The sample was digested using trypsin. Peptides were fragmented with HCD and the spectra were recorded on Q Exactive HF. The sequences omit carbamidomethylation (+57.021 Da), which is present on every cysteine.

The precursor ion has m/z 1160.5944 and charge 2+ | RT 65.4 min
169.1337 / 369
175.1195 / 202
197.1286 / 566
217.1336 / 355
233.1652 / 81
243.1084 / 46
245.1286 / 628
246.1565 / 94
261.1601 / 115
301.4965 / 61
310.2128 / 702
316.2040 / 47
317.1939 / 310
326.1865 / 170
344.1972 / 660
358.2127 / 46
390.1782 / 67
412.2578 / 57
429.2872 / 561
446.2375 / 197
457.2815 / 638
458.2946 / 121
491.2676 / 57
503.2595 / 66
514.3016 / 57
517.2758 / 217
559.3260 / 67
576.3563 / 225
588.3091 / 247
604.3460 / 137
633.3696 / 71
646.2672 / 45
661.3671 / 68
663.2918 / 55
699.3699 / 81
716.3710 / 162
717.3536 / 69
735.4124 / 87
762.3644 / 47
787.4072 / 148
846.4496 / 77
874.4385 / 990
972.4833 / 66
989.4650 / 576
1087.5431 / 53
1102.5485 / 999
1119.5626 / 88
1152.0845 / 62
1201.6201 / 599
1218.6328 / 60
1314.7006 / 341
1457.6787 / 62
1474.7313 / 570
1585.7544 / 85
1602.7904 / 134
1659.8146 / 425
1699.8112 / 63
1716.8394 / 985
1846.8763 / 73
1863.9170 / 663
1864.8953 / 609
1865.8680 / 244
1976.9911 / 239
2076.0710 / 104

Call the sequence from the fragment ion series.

Converting the precursor at m/z 1160.5944 (2+) to neutral mass gives 2319.174 Da.

y series from the C-terminal end, starting value H2O + H+ (19.018):
y1 175.1195: +156.1017 = R
y2 246.1565: +71.0370 = A
y3 317.1939: +71.0374 = A
y4 446.2375: +129.0436 = E
y5 517.2758: +71.0383 = A
y6 588.3091: +71.0333 = A
y7 716.3710: +128.0619 = Q
y8 787.4072: +71.0362 = A
y9 874.4385: +87.0313 = S
y10 989.4650: +115.0265 = D
y11 1102.5485: +113.0835 = L/I
y12 1201.6201: +99.0716 = V
y13 1314.7006: +113.0805 = L/I
y14 1474.7313: +160.0307 = C(+57.02)
y15 1602.7904: +128.0591 = Q
y16 1659.8146: +57.0242 = G
y17 1716.8394: +57.0248 = G
y18 1863.9170: +147.0776 = F
y19 1976.9911: +113.0741 = L/I
y20 2076.0710: +99.0799 = V
From: last y ion; to: whole peptide (MH+); difference: 244.11 = tentatively F + P, or L/I + M, order unknown

Start at 1.007 (a proton) and follow the b series from the N-terminus:
b2 245.1286: +244.1213 = tentatively F + P, or L/I + M, order unknown
b3 344.1972: +99.0686 = V
b4 457.2815: +113.0843 = L/I
b5 604.3460: +147.0645 = F
b6 661.3671: +57.0211 = G
b8 846.4496: +185.0825 = tentatively A + N, or G + Q, order unknown
b10 1119.5626: +273.1130 = tentatively C(+57.02) + L/I, or S + W, order unknown
b11 1218.6328: +99.0702 = V

Putting the steps together: [gap 244.1213]VLFGGQCLVLDSAQAAEAAR. This is not a full sequence. L = Leu or Ile.

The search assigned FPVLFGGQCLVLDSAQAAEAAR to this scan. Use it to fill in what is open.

244.1213: FP, 244.121 by calculation
Total: 2319.168 Da calculated, 2319.174 Da from the precursor.

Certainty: 0.99
Ion assignments:
175.1195 y1
246.1565 y2
317.1939 y3
446.2375 y4
517.2758 y5
588.3091 y6
716.3710 y7
787.4072 y8
874.4385 y9
989.4650 y10
1102.5485 y11
1201.6201 y12
1314.7006 y13
1474.7313 y14
1602.7904 y15
1659.8146 y16
1716.8394 y17
1863.9170 y18
1976.9911 y19
2076.0710 y20
245.1286 b2
344.1972 b3
457.2815 b4
604.3460 b5
661.3671 b6
846.4496 b8
1119.5626 b10
1218.6328 b11
1585.7544 y15-NH3
1699.8112 y17-NH3
1846.8763 y18-NH3
326.1865 b3-H2O
217.1336 a2
316.2040 a3
429.2872 a4
576.3563 a5
1152.0845 prec-NH3²⁺
169.1337 int PV-CO
197.1286 int PV
233.1652 int LF-CO
243.1084 int GGQ
261.1601 int LF
310.2128 int PVL
390.1782 int FGGQ
514.3016 int PVLFG